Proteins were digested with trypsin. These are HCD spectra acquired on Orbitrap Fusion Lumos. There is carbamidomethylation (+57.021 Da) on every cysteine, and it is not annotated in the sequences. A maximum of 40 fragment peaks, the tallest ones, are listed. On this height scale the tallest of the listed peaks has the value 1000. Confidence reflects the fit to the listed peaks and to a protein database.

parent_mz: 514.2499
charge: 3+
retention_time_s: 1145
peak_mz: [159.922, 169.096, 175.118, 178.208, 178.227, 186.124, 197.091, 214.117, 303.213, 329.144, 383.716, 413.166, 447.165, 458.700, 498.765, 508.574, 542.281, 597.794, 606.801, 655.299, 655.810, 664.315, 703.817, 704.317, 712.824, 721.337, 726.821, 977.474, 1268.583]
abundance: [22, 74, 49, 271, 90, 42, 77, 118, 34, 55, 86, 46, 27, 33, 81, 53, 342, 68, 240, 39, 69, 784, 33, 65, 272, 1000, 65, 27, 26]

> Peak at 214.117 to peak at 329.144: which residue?
That is a gap of 115.027, so it matches aspartate (D) (residue mass 115.027).

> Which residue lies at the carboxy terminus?
R, arginine.

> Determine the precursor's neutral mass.
Computed: 1539.728 Da. Method: (m/z − 1.00728) × 3.

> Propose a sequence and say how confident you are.
VNDESTEGRKSYR
P(correct): 0.99

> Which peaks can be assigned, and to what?
175.12 -> y1; 186.12 -> a2; 197.09 -> b2-NH3; 214.12 -> b2; 329.14 -> b3; 383.72 -> y6^2; 498.77 -> y8^2; 508.57 -> p-NH3^3; 542.28 -> y9^2; 597.79 -> y10-H2O^2; 606.80 -> y10^2; 655.30 -> y11-H2O^2; 655.81 -> y11-NH3^2; 664.32 -> y11^2; 712.82 -> y12-NH3^2; 721.34 -> y12^2

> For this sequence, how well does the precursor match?
Theoretical m/z = 514.2499, thus error = +0.1 ppm.